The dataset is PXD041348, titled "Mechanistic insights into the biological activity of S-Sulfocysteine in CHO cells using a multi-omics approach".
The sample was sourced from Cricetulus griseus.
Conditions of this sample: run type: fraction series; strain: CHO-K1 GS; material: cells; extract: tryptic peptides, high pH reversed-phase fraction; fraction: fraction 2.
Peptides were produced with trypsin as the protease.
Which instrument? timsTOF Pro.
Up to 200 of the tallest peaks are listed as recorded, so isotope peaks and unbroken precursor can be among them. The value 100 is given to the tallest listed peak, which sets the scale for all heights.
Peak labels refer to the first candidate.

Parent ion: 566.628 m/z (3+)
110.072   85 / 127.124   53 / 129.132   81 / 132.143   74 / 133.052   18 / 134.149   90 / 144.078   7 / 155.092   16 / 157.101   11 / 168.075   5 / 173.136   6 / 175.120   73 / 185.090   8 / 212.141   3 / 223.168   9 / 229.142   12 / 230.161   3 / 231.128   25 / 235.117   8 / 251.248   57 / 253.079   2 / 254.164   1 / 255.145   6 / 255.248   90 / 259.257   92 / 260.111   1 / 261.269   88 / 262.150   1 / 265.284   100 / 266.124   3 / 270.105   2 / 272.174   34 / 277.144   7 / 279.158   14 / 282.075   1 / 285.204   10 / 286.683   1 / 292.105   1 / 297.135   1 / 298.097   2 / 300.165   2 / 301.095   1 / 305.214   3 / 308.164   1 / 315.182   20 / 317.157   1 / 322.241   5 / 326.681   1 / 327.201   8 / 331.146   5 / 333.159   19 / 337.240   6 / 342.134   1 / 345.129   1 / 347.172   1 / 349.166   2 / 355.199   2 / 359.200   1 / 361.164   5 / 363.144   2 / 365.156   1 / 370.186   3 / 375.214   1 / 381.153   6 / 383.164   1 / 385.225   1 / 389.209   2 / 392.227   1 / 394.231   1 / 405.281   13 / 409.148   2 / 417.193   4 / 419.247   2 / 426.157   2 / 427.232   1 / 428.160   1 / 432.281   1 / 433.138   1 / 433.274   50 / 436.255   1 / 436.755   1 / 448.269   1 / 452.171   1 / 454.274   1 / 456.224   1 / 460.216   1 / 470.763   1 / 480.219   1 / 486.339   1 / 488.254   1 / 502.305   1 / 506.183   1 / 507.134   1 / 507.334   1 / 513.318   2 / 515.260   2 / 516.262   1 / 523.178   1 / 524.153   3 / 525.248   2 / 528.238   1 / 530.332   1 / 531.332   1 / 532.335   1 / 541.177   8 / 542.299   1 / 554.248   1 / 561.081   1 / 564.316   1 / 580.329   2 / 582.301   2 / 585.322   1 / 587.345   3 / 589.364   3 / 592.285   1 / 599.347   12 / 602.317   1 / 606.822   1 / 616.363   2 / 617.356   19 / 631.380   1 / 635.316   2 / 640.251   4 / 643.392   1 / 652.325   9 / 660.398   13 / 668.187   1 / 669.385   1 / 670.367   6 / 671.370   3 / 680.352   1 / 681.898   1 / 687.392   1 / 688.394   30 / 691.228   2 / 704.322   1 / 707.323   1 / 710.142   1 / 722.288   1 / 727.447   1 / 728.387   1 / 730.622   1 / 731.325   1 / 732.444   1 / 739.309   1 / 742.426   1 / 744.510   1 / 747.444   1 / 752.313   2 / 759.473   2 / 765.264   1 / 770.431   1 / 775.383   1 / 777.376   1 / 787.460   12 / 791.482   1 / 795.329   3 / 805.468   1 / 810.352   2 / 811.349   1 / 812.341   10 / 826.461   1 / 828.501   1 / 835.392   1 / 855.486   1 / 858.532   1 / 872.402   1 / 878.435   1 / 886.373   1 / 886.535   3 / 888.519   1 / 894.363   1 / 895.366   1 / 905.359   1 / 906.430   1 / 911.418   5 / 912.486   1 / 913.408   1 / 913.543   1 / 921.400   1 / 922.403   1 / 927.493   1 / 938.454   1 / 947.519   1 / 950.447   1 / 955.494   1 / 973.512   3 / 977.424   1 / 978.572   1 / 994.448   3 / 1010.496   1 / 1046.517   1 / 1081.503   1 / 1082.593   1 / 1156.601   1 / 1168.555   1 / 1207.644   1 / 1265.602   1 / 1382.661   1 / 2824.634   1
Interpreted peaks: 175.120 y1 +R, 272.174 y2 +P, 515.260 y4 +QD, 652.325 y5 +H, 812.341 y6 +C[Carbamidomethyl], 911.418 y7 +V, 1010.496 y8 +V, 1081.503 y9 +A, 1168.555 y10 +S, 1265.602 y11 +P, 433.274 b1 +[TMTpro]-Q, 530.332 b2 +P, 617.356 b3 +S, 688.394 b4 +A, 787.460 b5 +V, 886.535 b6 +V, 254.164 y2-H2O, 255.145 y2-NH3, 795.329 y6-NH3, 599.347 b3-H2O, 770.431 b5-NH3, 405.281 a1, 589.364 a3, 660.398 a4, 759.473 a5, 355.199 int PSAV, 381.153 int HQD, 426.157 int C[Carbamidomethyl]HQ, 110.072 immonium H, 305.214 cleaved tag, 127.124 reporter, 129.132 reporter, 132.143 reporter, 134.149 reporter, 516.262 y4+i
Candidates, best first:
  [TMTpro]-QPSAVVC[Carbamidomethyl]HQDPR, 99%
PTMs: a TMTpro tag on the N-terminus and carbamidomethylation on C7
Chemical formula: C65[13C]7H117N21[15N]2O22S
Calculated monoisotopic mass: 1696.8640 Da
Intensity explained: 46%
Backbone bonds with an ion: 10 of 11
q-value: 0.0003
Taxon: Cricetulus griseus
Order not fixed by the main ion series: Q9-D10